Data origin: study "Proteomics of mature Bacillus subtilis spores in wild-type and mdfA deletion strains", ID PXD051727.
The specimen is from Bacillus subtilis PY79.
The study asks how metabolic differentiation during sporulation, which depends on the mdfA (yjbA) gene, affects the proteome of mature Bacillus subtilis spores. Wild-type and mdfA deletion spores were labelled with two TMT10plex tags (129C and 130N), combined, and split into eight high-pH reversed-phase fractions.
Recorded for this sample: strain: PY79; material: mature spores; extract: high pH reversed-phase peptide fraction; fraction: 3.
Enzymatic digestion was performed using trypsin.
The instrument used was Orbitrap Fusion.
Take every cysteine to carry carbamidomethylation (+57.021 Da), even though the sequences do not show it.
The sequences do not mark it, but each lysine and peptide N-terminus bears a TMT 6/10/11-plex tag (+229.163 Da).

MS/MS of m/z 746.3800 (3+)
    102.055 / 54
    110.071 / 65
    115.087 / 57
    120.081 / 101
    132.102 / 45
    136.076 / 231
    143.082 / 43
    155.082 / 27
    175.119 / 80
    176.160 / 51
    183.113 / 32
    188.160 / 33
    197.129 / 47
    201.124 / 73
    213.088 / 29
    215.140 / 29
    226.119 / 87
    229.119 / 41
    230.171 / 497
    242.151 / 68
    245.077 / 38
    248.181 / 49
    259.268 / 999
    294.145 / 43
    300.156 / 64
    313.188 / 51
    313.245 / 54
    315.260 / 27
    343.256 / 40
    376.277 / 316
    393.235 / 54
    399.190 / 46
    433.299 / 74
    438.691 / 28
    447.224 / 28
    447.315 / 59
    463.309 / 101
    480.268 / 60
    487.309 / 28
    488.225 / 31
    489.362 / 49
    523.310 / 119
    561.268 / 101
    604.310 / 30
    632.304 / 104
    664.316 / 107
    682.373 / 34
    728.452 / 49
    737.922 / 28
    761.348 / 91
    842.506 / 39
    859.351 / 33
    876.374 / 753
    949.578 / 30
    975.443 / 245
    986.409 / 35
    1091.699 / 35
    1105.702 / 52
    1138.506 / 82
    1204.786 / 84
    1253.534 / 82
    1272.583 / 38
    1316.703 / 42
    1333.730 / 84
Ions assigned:
| m/z | ion |
|---|---|
| 132.10 | y1 +L |
| 447.22 | b2 +GC |
| 561.27 | b3 +N |
| 632.30 | b4 +A |
| 761.35 | b5 +E |
| 876.37 | b6 +D |
| 975.44 | b7 +V |
| 1138.51 | b8 +Y |
| 1253.53 | b9 +N(deam) |
| 313.19 | y3-H2O |
| 859.35 | b6-NH3 |
| 604.31 | a4 |
| 300.16 | internal N(deam)LA |
| 102.06 | immonium E |
| 136.08 | immonium Y |
| 230.17 | intact tag |
Interpretation: GCNAEDVYN(deam)LALITAAQAL
How sure: 98%
Modified residues: deamidation on N9 | Elemental formula: C94[13C]4H158N23[15N]O33S | Precursor error: -3.0 ppm | Matched intensity: 40% | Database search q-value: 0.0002 | Protein: Phosphate acetyltransferase (pta, P39646) | Species: Bacillus subtilis | Order not shown by the fragments: G1-C2, L10-A18